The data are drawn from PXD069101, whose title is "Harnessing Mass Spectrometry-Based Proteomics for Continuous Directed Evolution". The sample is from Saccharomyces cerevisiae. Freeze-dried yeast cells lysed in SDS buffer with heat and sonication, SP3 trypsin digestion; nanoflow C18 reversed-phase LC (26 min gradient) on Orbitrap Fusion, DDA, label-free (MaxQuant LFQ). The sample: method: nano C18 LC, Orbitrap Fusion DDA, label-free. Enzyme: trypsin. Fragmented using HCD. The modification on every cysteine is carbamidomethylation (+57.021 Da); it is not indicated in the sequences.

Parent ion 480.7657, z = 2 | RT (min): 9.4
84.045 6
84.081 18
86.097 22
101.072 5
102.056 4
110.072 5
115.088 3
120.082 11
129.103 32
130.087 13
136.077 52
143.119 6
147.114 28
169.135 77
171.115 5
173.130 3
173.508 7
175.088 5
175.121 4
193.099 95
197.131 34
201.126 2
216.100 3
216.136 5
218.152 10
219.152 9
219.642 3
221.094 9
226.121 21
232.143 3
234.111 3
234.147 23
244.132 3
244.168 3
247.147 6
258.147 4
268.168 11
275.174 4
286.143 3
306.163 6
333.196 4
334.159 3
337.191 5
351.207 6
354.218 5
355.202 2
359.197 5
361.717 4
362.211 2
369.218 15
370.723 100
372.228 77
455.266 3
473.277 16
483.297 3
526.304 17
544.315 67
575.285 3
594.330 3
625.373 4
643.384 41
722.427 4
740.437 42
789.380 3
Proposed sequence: GYPVATPQK, very strong, 99%
PTMs: none | Chemical formula: C44H69N11O13 | Monoisotopic mass: 959.5076 Da | Precursor mass error: +9.6 ppm | Share of listed intensity explained: 82% | Backbone bonds with an ion: 7 of 8 | Taxon: Saccharomyces cerevisiae | Observed mass: 959.517 Da | Order not fixed by the main ion series: G1-Y2
Explained peaks: 84.045 is imm Q-NH3, 84.081 is imm K-NH3, 101.072 is imm Q, 129.103 is y1-H2O, 130.087 is y1-NH3, 136.077 is imm Y, 143.119 is internal VA-CO, 147.114 is y1, 169.135 is internal PV-CO, 171.115 is internal VA, 193.099 is a2, 197.131 is internal PV, 221.094 is b2, 226.121 is internal PQ, 258.147 is y2-NH3, 268.168 is internal PVA, 275.174 is y2, 354.218 is y3-H2O, 355.202 is y3-NH3, 361.717 is y7-H2O²⁺, 362.211 is y7-NH3²⁺, 369.218 is internal PVAT, 370.723 is y7²⁺, 372.228 is y3, 455.266 is y4-H2O, 473.277 is y4, 526.304 is y5-H2O, 544.315 is y5, 594.330 is internal PVATPQ, 625.373 is y6-H2O, 643.384 is y6, 722.427 is y7-H2O, 740.437 is y7